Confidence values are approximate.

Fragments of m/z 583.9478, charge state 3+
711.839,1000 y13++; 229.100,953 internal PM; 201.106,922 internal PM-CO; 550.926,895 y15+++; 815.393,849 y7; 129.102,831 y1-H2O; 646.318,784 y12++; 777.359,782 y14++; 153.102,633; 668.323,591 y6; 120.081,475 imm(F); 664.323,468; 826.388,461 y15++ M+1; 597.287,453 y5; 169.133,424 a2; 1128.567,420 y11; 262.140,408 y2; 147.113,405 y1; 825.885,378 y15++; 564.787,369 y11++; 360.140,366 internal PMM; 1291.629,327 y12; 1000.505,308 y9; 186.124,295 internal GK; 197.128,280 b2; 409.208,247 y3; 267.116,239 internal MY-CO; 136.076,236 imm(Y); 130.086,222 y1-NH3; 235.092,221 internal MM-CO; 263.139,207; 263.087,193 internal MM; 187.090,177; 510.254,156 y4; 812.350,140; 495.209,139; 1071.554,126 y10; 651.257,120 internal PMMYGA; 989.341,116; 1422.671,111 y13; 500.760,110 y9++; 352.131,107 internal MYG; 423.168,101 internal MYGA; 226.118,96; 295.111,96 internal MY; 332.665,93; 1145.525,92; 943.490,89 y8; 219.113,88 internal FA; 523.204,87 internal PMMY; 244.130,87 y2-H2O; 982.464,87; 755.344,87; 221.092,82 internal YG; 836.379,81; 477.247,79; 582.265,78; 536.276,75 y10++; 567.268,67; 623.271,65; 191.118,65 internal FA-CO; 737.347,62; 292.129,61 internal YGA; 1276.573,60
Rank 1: VPMMYGAGKFASTFDK (prob. 99%)
Mods: none; Chemical formula: C80H120N18O22S2; Precursor error: -2.9 ppm; Matched intensity: 85%; Backbone bonds with an ion: 15 of 15; Organism: Homo sapiens; Order not shown by the fragments: none

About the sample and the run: The sample originates from Homo sapiens. For digestion, trypsin was used. Peptides were fragmented with HCD.